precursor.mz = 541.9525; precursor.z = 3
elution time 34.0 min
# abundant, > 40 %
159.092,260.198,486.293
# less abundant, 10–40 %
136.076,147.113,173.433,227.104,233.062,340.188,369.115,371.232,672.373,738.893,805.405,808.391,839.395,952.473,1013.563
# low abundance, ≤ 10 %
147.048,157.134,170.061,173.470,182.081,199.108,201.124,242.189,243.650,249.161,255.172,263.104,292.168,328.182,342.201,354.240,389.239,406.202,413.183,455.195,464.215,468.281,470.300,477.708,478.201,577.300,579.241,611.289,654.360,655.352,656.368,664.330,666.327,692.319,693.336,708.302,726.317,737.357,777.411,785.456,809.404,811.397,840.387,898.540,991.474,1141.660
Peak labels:
m/z 147.11: y1
m/z 260.20: y2
m/z 389.24: y3
m/z 486.29: y4
m/z 243.65: y4++
m/z 672.37: y5
m/z 785.46: y6
m/z 898.54: y7
m/z 1013.56: y8
m/z 1141.66: y9
m/z 738.89: y12++
m/z 263.10: b2
m/z 611.29: b5
m/z 726.32: b6
m/z 839.40: b7
m/z 952.47: b8
m/z 242.19: y2-H2O
m/z 371.23: y3-H2O
m/z 468.28: y4-H2O
m/z 654.36: y5-H2O
m/z 655.35: y5-NH3
m/z 328.18: y5-NH3++
m/z 708.30: b6-H2O
m/z 811.40: a7
m/z 199.11: PE-CO internal
m/z 227.10: PE internal
m/z 292.17: YK internal
m/z 340.19: PEL internal
m/z 342.20: DLL internal
m/z 413.18: WPE internal
m/z 464.22: N[Deamidated]GYK internal
m/z 470.30: KDLL internal
m/z 136.08: imm(Y)
m/z 159.09: imm(W)
Sequence: FN[Deamidated]GYKDLLWPELK, probability 99%
PTMs: deamidation on N2
Formula: C79H114N16O21
Source protein: ABC transporter, solute-binding protein (HMPREF0397_0709, D5RBX4)
Taxon: Fusobacterium nucleatum
Observed mass: 1622.836 Da
Residues the ladder does not order: G3-Y4

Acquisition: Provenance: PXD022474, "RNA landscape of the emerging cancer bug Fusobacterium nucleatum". Organism(s): Fusobacterium nucleatum subsp. nucleatum ATCC 23726. Sample details: strain: ATCC 23726. The proteins were cleaved with trypsin. For these measurements the instrument was Orbitrap Fusion and fragmentation was done by HCD.